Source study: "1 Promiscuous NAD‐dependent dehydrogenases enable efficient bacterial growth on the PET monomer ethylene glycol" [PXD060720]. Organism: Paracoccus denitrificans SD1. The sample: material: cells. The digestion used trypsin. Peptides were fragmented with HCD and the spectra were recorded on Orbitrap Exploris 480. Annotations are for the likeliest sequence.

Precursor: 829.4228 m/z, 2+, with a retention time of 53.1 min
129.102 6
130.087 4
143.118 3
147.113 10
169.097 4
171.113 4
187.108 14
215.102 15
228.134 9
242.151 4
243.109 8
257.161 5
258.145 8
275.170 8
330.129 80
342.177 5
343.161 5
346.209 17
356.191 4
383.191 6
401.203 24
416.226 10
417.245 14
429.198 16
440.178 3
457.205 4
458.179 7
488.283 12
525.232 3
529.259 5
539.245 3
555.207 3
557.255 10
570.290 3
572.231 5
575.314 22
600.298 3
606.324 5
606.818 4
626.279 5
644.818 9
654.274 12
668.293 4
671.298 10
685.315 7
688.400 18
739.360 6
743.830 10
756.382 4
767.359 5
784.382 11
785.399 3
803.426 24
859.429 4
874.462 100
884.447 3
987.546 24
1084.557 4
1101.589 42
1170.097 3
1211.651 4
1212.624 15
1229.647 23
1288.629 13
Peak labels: 874.462 (y9), 330.129 (b3), 1101.589 (y11), 803.426 (y8), 987.546 (y10), 401.203 (a4), 1229.647 (y12), 575.314 (y6), 688.400 (y7), 346.209 (y3), 429.198 (b4), 1212.624 (y12-NH3), 215.102 (b2), 187.108 (a2), 417.245 (y4), 488.283 (y5), 654.274 (b6-NH3), 784.382 (b7), 671.298 (b6), 147.113 (y1), 557.255 (b5), 228.134 (int. VQ), 258.145 (y2-NH3), 243.109 (int. QN), 275.170 (y2), 129.102 (y1-H2O), 606.324 (y12-H2O++), 767.359 (b7-NH3), 529.259 (a5), 257.161 (y2-H2O), 343.161 (int. DVQ), 342.177 (int. VQN), 356.191 (int. QNI), 130.087 (y1-NH3), 606.818 (y12-NH3++), 1084.557 (y11-NH3), 457.205 (int. DVQN), 539.245 (b5-H2O)
Ranking:
- VDDVQNIADLSAAAQK (confident, 99%)
PTMs: none | Chemical formula: C69H116N20O27 | Mass error: -0.5 ppm | Intensity explained: 82% | Protein's organism: Paracoccus denitrificans | Neutral mass: 1656.831 Da | Termini: one end was not made by the enzyme